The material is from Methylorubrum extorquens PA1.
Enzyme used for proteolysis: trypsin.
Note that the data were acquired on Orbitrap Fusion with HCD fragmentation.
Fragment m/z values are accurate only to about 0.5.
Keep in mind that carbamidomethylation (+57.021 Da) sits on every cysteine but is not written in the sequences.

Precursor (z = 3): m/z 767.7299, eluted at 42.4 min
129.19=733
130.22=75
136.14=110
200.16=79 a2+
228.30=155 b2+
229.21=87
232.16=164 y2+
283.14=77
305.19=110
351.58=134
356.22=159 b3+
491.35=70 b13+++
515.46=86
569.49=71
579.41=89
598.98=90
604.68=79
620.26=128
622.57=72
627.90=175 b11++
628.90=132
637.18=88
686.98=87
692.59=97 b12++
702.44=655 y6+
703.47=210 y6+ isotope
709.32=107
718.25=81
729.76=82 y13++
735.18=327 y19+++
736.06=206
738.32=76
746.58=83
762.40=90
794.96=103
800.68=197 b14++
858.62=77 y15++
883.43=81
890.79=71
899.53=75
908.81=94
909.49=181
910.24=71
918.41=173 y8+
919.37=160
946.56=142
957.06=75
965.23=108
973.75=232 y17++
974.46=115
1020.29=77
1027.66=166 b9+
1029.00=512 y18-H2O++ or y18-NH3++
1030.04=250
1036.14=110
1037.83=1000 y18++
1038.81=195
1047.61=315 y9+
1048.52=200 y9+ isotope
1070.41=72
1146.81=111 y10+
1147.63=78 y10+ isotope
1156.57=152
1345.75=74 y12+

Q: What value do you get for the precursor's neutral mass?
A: Taking the proton mass 1.00728 off the m/z and then multiplying by 3 gives 2300.168 Da.

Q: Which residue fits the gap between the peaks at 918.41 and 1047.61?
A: The spacing comes out at 129.20. That corresponds to glutamate (E), residue mass 129.04.

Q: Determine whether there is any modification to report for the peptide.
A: No modification to report.

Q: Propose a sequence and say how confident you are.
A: VKQETQEIAKVESEPMLEGR, 99%

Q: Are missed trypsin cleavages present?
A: Yes: after K2 and K10 (2 in all).

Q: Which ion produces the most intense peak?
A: For m/z 1037.83, the assignment is y18++: the last 18 residues (QETQEIAKVESEPMLEGR), charge 2+.

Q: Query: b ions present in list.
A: b2, b3, b9, b11, b12, b13 and b14.